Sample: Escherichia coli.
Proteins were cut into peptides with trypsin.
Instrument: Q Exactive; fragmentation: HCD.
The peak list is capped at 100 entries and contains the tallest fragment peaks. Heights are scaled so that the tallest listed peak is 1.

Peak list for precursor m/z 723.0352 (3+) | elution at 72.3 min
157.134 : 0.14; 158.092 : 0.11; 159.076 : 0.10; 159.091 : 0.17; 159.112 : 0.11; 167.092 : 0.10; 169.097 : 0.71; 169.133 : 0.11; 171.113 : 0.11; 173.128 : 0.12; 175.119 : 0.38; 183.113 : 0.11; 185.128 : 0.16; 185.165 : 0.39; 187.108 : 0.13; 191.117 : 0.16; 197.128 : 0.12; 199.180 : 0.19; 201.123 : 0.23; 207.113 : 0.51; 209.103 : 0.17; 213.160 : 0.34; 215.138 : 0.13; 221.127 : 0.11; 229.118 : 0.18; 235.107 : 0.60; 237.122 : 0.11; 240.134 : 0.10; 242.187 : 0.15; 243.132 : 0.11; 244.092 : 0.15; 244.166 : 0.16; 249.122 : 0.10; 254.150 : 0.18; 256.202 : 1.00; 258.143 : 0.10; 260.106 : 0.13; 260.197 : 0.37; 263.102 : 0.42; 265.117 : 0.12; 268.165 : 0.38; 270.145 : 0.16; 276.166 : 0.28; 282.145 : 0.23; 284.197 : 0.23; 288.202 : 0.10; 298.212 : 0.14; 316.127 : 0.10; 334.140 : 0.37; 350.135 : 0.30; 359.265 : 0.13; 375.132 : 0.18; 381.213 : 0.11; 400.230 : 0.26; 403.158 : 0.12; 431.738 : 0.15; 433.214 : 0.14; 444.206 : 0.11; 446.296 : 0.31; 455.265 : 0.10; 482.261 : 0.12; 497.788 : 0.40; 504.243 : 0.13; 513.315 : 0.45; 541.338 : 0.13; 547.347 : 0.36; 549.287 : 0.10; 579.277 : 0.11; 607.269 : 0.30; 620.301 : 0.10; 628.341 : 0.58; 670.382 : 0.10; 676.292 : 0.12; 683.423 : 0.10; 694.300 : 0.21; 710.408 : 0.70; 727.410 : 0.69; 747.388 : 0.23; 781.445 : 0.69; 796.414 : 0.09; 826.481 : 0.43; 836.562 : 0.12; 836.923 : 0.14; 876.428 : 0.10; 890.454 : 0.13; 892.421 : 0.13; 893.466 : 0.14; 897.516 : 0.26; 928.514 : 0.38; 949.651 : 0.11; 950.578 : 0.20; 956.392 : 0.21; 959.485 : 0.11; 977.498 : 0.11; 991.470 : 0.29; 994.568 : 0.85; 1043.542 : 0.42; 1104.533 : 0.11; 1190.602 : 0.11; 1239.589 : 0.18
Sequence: [Carbamidomethyl]-LLKEEGYSFDFAYTSVLK
Confidence in the match: favoured
Other candidates: nothing close
Precursor neutral mass: 2166.084 Da
Matched peaks: b1+ at 171.113, y4-NH3++ at 215.138, y2-H2O+ at 242.187, a2+ at 256.202, y2+ at 260.197, b2+ at 284.197, internal DFA at 334.140, internal EGY at 350.135, y3+ at 359.265, internal KEEG at 444.206, y4+ at 446.296, b4+ at 541.338, y5+ at 547.347, b10++ at 620.301, b5+ at 670.382, y6+ at 710.408, y7+ at 781.445, b7+ at 890.454, y8+ at 928.514, b8-H2O+ at 959.485, b8+ at 977.498, y9+ at 1043.542, y10+ at 1190.602, b10+ at 1239.589